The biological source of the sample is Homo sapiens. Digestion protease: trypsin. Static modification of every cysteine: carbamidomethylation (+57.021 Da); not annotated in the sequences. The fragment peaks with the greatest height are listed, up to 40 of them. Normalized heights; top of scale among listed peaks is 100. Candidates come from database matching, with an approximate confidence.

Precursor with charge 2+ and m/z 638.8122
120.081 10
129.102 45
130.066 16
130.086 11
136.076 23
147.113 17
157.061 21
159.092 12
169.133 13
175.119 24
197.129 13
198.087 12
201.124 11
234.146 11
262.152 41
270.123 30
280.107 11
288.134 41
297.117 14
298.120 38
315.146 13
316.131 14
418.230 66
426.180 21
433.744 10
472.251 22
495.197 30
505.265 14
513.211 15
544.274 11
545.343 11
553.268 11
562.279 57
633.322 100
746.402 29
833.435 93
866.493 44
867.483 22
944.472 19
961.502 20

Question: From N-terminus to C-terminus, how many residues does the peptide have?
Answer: Length: 12 residues.

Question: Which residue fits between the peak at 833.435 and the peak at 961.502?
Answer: Gap: 128.067 | Match: glutamine (Q) | Residue mass: 128.059

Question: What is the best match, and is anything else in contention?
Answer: EWQSLAGSPSSK (99%)

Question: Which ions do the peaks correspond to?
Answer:
  147.113 y1 +K
  234.146 y2 +S
  418.230 y4 +PS
  505.265 y5 +S
  562.279 y6 +G
  633.322 y7 +A
  746.402 y8 +L
  833.435 y9 +S
  961.502 y10 +Q
  316.131 b2 +EW
  129.102 y1-H2O
  130.086 y1-NH3
  544.274 y6-H2O
  944.472 y10-NH3
  472.251 y10-H2O^2
  298.120 b2-H2O
  426.180 b3-H2O
  513.211 b4-H2O
  288.134 a2
  201.124 SL internal
  315.146 WQ internal
  159.092 immonium W

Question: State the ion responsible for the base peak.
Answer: The peak at m/z 633.322 is the ion y7, which here means the last 7 residues (AGSPSSK), charge 1+.

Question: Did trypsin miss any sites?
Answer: No.